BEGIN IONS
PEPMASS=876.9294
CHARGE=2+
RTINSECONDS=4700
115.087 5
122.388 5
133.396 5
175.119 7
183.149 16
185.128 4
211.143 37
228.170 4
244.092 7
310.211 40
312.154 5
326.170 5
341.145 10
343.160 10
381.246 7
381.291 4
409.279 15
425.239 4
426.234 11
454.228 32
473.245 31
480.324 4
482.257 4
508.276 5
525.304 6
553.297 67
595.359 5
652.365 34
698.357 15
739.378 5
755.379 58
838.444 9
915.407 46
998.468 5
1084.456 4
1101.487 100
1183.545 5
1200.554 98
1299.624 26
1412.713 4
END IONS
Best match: AGDPLVVWC(cam)GPQPNSR (99%)
Modified residues: carbamidomethylation on C9
Molecular formula: C76H117N23O23S
Calculated monoisotopic mass: 1751.8413 Da
Bonds covered: 10 of 15
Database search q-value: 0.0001
Protein match: Rubisco LSMT substrate-binding domain-containing protein (AXG93_4876s1110, A0A176WC59)
Order taken from the database: A1-D3, P11-Q12, P13-S15
Ion assignments:
ion	m/z
y1	175.119
int. PL-CO	183.149
int. PL	211.143
b3	244.092
int. PLV	310.211
int. DPL	326.170
b4	341.145
int. PLVV	409.279
int. DPLV	425.239
a5	426.234
b5	454.228
y4	473.245
a6	525.304
b6	553.297
int. PLVVW	595.359
b7	652.365
y6	698.357
y7	755.379
b8	838.444
y8	915.407
b9	998.468
y9-NH3	1084.456
y9	1101.487
y10	1200.554
y11	1299.624
y12	1412.713

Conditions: Sample: Marchantia polymorpha. The sample: run type: fraction series; material: thallus with rhizoids; pooled conditions: Tak-1, Tak-2, Mpfer-1, Mpmri-1; extract: strong cation exchange fractionation; fraction: SCX fraction 6. The sample was digested using trypsin. Fragment spectra were generated by HCD and measured on Q Exactive Plus.